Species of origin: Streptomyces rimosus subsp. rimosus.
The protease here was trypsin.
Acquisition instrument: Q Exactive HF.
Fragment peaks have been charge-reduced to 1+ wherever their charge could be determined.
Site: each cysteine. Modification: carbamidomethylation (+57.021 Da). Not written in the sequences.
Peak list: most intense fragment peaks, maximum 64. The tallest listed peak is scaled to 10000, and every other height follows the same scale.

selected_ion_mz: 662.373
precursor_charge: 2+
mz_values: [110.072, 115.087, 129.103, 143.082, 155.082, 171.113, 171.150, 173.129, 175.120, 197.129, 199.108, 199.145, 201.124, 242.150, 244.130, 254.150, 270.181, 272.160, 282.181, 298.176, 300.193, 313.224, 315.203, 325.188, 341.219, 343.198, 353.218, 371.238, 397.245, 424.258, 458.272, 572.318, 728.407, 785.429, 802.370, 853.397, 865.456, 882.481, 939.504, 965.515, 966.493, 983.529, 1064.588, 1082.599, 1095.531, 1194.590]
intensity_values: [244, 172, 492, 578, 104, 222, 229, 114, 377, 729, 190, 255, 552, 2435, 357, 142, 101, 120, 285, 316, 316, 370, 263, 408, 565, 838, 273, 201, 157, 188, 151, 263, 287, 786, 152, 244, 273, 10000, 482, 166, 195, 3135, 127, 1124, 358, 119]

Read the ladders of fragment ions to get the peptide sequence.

Precursor m/z = 662.373, charge = 2+, neutral mass = 1322.731 Da.

y series read C-terminus first; origin at water plus a proton (19.018):
y1 175.120: +156.102 = R
y3 371.238: +196.118 = a gap consistent with P + V
y4 458.272: +87.034 = S
y5 572.318: +114.046 = N
y? 728.407: +156.089 = a gap consistent with R, or G + V
y? 785.429: +57.022 = G
y? 882.481: +97.052 = P
y? 983.529: +101.048 = T
y? 1082.599: +99.070 = V
Spacing between the final y ion and MH+: 241.14 = a gap consistent with L/I + Q

b ions read from the N-terminal end; the starting point is a proton (1.007):
b2 143.082: +142.075 = possibly A + A
b3 242.150: +99.068 = V
b4 341.219: +99.069 = V

These singly charged ions give only part of the sequence: [gap 142.075]VVTPG[gap 156.089]NS[gap 196.118]R.

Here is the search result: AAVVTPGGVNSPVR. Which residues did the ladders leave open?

Gap 142.075 -> AA (142.074)
Gap 156.089 -> GV (156.090)
Gap 196.118 -> PV (196.121)
The whole peptide comes to 1322.731 Da, against 1322.731 measured.

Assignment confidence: 99%
Interpreted peaks:
882.481	y9
983.529	y10
242.150	b3
1082.599	y11
785.429	y8
197.129	internal PV
143.082	b2
341.219	b4
201.124	internal VT
175.120	y1
313.224	a4
298.176	internal VTP
300.193	internal VVT
728.407	y7
282.181	internal VVT-18
865.456	y9-17
572.318	y5
199.145	internal VV
171.150	internal VV-28
171.113	internal AV
371.238	y3
199.108	internal TP
424.258	b5-18
115.087	a2
965.515	y10-18
397.245	internal VVTP
458.272	y4
1064.588	y11-18
173.129	internal VT-28
155.082	internal PG
270.181	internal AVV